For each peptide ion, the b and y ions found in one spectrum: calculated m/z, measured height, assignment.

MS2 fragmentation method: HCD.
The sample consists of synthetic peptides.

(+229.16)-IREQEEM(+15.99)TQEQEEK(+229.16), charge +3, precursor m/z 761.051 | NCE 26
pk 760.367 100 "b10^2+"
pk 762.419 39 "y4"
pk 695.845 37 "b9^2+"
pk 888.917 37 "b12^2+"
pk 824.396 36 "b11^2+"
pk 634.361 35 "y3"
pk 505.318 33 "y2"
pk 891.462 30 "y5"
pk 376.276 25 "y1"
pk 507.775 20 "b6^2+"
pk 953.439 20 "b13^2+"
pk 631.816 13 "b8^2+"
pk 443.253 11 "b5^2+"
pk 581.292 11 "b7^2+"
pk 1019.521 9 "y6"
pk 314.703 6 "b3^2+"
pk 381.713 4 "y4^2+"
pk 560.788 4 "y7^2+"
pk 1014.542 4 "b6"
pk 1120.568 4 "y7"
pk 343.254 3 "b1"
pk 510.264 3 "y6^2+"
pk 969.949 3 "y13^2+"
pk 1267.604 3 "y8"
pk 1396.646 3 "y9"
pk 378.732 2 "b4^2+"
pk 446.235 2 "y5^2+"
pk 499.355 2 "b2"
pk 628.398 2 "b3"
pk 827.377 2 "y11^2+"
pk 885.499 2 "b5"
pk 1161.577 2 "b7"
pk 1390.683 2 "b9"
pk 1519.726 2 "b10"
pk 250.181 1 "b2^2+"

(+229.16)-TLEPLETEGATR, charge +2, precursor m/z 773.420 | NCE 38
pk 573.345 100 "b3"
pk 973.495 76 "y9"
pk 331.218 71 "b1"
pk 404.225 62 "y4"
pk 444.302 44 "b2"
pk 175.119 42 "y1"
pk 634.315 32 "y6"
pk 783.481 20 "b5"
pk 912.524 20 "b6"
pk 1215.622 20 "y11"
pk 1102.537 14 "y10"
pk 276.167 7 "y2"
pk 670.397 7 "b4"
pk 763.358 7 "y7"
pk 533.268 6 "y5"
pk 1142.614 6 "b8"
pk 1013.572 5 "b7"
pk 1199.636 5 "b9"
pk 347.204 4 "y3"
pk 876.442 4 "y8"
pk 1270.673 4 "b10"
pk 487.251 1 "y9^2+"

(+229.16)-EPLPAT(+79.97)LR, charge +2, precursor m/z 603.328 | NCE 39
pk 359.213 100 "b1"
pk 569.350 73 "b3"
pk 175.119 53 "y1"
pk 288.203 40 "y2"
pk 456.266 16 "b2"
pk 737.440 9 "b5"
pk 666.402 1 "b4"

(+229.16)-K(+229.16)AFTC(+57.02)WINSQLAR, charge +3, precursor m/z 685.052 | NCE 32
pk 533.810 100 "b5^2+"
pk 688.374 100 "y6"
pk 626.849 91 "b6^2+"
pk 403.270 71 "b3^2+"
pk 801.458 69 "y7"
pk 683.391 66 "b7^2+"
pk 175.119 64 "y1"
pk 453.794 51 "b4^2+"
pk 740.413 45 "b8^2+"
pk 987.537 43 "y8"
pk 329.736 33 "b2^2+"
pk 847.958 33 "b10^2+"
pk 574.331 30 "y5"
pk 1147.568 30 "y9"
pk 1248.615 30 "y10"
pk 783.929 26 "b9^2+"
pk 940.019 22 "b12^2+"
pk 294.218 17 "b1^2+"
pk 904.500 17 "b11^2+"
pk 487.299 11 "y4"
pk 587.428 10 "b1"
pk 1066.612 10 "b5"
pk 1466.721 10 "y12"
pk 805.534 9 "b3"
pk 1395.684 9 "y11"
pk 246.156 8 "y2"
pk 359.240 7 "y3"
pk 658.465 7 "b2"
pk 906.581 7 "b4"
pk 1252.691 7 "b6"

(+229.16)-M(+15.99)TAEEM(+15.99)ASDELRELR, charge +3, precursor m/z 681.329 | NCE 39
pk 288.203 100 "y2"
pk 408.240 70 "y6^2+"
pk 175.119 61 "y1"
pk 343.719 42 "y5^2+"
pk 544.788 16 "y9^2+"
pk 417.246 15 "y3"
pk 678.333 12 "b4"
pk 465.754 11 "y7^2+"
pk 807.376 10 "b5"
pk 549.290 9 "b3"
pk 782.867 8 "y13^2+"
pk 815.473 7 "y6"
pk 478.253 6 "b2"
pk 509.270 6 "y8^2+"
pk 377.206 5 "b1"
pk 686.431 5 "y5"
pk 618.306 3 "y10^2+"
pk 1017.532 3 "y8"
pk 287.177 2 "y4^2+"
pk 833.391 2 "y14^2+"
pk 930.500 2 "y7"